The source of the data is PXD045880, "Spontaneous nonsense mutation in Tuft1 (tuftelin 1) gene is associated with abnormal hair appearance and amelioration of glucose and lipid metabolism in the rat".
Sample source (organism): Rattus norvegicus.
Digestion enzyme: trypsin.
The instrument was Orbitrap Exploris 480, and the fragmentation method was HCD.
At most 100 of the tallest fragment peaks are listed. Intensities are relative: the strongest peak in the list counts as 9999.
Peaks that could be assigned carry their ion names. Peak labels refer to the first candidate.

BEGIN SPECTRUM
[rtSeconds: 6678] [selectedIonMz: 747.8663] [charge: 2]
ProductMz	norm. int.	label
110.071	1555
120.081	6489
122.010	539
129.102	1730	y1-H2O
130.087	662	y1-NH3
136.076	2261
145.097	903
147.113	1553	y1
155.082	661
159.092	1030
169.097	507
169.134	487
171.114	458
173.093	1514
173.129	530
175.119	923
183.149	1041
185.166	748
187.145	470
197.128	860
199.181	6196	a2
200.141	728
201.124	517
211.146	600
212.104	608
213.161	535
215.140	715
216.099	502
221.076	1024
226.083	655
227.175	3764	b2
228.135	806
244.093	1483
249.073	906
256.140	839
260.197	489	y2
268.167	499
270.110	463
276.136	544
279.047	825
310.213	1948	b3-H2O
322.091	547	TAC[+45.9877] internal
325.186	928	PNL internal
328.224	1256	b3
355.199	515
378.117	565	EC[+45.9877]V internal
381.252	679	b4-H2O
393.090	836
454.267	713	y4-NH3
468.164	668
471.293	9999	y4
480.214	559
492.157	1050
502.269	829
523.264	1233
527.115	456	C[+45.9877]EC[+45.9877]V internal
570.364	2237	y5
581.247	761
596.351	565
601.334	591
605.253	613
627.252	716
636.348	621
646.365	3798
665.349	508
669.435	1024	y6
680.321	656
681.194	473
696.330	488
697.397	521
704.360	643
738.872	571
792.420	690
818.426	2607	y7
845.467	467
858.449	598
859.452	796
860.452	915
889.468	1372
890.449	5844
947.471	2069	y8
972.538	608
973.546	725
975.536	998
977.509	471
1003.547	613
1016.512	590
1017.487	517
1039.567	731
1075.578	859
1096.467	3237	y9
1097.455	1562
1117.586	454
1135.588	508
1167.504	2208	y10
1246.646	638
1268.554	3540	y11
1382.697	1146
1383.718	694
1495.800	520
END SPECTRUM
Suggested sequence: LLTAC[+45.9877]EC[+45.9877]VVPNLK (0.99)
Modified residues: methylthio (MMTS) blocking on C5 and methylthio (MMTS) blocking on C7
Calculated mass: 1493.7114 Da
Precursor mass error: +4.4 ppm
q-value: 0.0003
Order not shown by the fragments: P10-N11